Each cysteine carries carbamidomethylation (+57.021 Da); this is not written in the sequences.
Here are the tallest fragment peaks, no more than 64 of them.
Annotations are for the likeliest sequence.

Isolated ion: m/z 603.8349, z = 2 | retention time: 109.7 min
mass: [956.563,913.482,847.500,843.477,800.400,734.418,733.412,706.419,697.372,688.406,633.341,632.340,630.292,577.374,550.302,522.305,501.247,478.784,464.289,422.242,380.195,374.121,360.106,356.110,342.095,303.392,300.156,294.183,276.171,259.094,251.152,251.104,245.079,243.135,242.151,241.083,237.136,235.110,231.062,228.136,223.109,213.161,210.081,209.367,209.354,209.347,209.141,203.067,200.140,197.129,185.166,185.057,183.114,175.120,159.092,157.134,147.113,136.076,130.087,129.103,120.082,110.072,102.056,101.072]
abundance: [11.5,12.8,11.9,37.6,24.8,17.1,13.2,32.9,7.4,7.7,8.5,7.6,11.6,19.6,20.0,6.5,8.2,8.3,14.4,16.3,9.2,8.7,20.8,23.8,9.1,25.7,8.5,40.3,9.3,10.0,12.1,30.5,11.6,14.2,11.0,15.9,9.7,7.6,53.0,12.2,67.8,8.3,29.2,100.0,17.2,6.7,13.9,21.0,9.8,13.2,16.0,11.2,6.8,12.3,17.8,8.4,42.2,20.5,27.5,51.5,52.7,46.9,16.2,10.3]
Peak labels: a2 at 223.109, imm(F) at 120.082, y1-H2O at 129.103, imm(H) at 110.072, y1 at 147.113, y2 at 294.183, y7 at 843.477, y6 at 706.419, b2 at 251.104, y1-NH3 at 130.087, b7 at 800.400, imm(Y) at 136.076, y5 at 577.374, y7(2+) at 422.242, imm(E) at 102.056, y4 at 464.289, internal EL at 243.135, b8 at 913.482, internal LH at 251.152, b5 at 630.292, y8 at 956.563, y2-H2O at 276.171, internal LHE at 380.195, internal ELG at 300.156, y8(2+) at 478.784, b4 at 501.247, y6-H2O at 688.406
Interpretation: SYLHELGIFK, 99%
Modifications: none
Calculated monoisotopic mass: 1205.6445 Da
Precursor error: +8.9 ppm
Explained intensity: 52%
Backbone bonds with an ion: 8 of 9
Organism: Drosophila melanogaster
Precursor neutral mass: 1205.655 Da

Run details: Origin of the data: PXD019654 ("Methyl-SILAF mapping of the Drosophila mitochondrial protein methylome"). Sample species: Drosophila melanogaster. Proteins were cut into peptides with trypsin. Fragmentation = HCD.